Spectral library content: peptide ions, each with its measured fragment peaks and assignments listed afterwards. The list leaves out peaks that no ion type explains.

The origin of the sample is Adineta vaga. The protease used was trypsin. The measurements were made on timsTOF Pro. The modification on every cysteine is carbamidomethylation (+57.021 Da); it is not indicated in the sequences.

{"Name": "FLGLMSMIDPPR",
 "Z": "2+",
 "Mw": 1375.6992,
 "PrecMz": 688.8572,
 "mz": [233.164, 261.160, 284.198, 318.181, 351.215, 352.201, 369.225, 389.186, 403.271, 431.267, 467.227, 484.253, 534.309, 562.306, 597.338, 649.343, 679.853, 728.376, 815.406, 946.448, 1059.537, 1116.552, 1229.643],
 "abundance": [0.10, 0.14, 0.04, 0.32, 0.04, 0.08, 1.00, 0.03, 0.20, 0.10, 0.04, 0.11, 0.04, 0.06, 0.17, 0.05, 0.03, 0.19, 0.59, 0.48, 0.05, 0.42, 0.03],
 "label": ["a2", "b2", "int(LGL)", "b3", "y3-H2O", "y3-NH3", "y3", "int(GLMS)", "a4", "b4", "y4-NH3", "y4", "a5", "b5", "y5", "b6", "precursor-H2O++", "y6", "y7", "y8", "y9", "y10", "y11"]}
Confidence in the match: 0.99